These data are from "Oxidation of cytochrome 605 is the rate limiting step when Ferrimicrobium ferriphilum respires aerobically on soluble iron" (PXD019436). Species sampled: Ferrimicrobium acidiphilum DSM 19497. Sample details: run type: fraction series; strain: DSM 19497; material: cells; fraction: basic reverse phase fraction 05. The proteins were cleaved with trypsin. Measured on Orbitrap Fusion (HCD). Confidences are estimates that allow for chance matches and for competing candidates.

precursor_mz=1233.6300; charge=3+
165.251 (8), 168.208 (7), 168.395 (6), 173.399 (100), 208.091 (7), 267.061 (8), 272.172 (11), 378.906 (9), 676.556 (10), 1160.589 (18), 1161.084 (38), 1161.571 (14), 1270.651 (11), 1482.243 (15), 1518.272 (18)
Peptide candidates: {"YGLLAFASSLDQIGPLTASVEDAALVAEAIMGHDPR": "low, 60%"}
Neutral mass: 3697.868 Da
Explained peaks: 272.17 y(2)+ | 1160.59 y(23)++ | 1161.08 y(23)++ isotope | 1482.24 y(29)++